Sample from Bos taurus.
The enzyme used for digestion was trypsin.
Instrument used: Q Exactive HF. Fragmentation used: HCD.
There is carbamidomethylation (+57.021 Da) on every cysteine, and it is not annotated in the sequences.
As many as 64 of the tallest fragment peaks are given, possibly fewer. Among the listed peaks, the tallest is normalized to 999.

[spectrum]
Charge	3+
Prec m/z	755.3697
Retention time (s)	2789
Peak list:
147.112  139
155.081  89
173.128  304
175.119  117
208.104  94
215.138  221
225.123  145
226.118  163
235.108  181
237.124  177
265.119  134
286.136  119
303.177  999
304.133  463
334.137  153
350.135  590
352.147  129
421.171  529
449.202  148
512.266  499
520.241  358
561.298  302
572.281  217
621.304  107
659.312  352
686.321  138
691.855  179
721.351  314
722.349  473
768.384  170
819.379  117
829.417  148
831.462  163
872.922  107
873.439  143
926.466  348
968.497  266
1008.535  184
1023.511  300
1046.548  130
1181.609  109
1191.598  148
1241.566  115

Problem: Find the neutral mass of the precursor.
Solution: The m/z less the proton mass (1.00728), all multiplied by 3, is 2263.087 Da.

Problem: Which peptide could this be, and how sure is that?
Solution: ADYAVPQGPSSPAPPGISPGDQR (confidence 99%)

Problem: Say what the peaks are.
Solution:
155.081,GP internal
175.119,y1
226.118,PQ internal
235.108,YA internal
303.177,y2
350.135,b3
421.171,b4
449.202,DYAV internal
512.266,y10^2
520.241,b5
572.281,y5
659.312,y6
829.417,y8
872.922,y18^2
926.466,y9
1023.511,y10
1191.598,y12
1241.566,b13

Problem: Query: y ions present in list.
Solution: y1, y2, y5, y6, y8, y9, y10, y12 and y18.

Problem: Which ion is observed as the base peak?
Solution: m/z 303.177 corresponds to y2, i.e. the last 2 residues (QR), charge 1+.

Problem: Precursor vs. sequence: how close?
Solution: Referenced to the computed m/z of 755.3696, the error is +0.2 ppm.

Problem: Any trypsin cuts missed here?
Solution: No site was missed.